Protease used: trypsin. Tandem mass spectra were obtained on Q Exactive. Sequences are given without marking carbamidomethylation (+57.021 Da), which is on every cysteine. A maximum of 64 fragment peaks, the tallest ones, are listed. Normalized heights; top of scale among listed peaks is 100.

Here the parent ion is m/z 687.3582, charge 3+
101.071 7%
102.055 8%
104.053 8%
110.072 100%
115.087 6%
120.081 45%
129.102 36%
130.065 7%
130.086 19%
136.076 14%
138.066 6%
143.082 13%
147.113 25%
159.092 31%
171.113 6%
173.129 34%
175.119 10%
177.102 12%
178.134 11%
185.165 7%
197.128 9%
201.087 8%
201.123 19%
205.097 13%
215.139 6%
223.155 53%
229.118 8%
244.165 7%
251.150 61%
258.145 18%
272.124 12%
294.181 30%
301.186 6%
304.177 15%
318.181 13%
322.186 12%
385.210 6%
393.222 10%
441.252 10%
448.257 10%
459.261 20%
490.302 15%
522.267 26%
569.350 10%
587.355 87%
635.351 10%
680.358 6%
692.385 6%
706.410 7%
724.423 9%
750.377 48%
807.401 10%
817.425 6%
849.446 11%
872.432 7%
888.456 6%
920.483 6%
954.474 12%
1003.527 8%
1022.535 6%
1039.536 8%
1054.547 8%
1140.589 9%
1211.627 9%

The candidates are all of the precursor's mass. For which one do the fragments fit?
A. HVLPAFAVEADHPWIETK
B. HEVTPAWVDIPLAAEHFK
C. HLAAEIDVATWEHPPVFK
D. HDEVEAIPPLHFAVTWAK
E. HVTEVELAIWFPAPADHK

Pick C, HLAAEIDVATWEHPPVFK.

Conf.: 99%
Annotated peaks: immonium E (102.055), immonium H (110.072), int AA-CO (115.087), immonium F (120.081), y1-H2O (129.102), y1-NH3 (130.086), int AA (143.082), y1 (147.113), immonium W (159.092), int VA (171.113), y3++ (197.128), int AE (201.087), int ID-CO (201.123), a2 (223.155), int ID (229.118), b2 (251.150), int AAE (272.124), y2 (294.181), b3-H2O (304.177), b6++ (318.181), b3 (322.186), int LAAE (385.210), b4 (393.222), int PPVF (441.252), y4 (490.302), b5 (522.267), y5 (587.355), b6 (635.351), b7 (750.377), b8 (849.446), b9 (920.483), b10-H2O (1003.527), y8 (1039.536), y9 (1140.589), y10 (1211.627)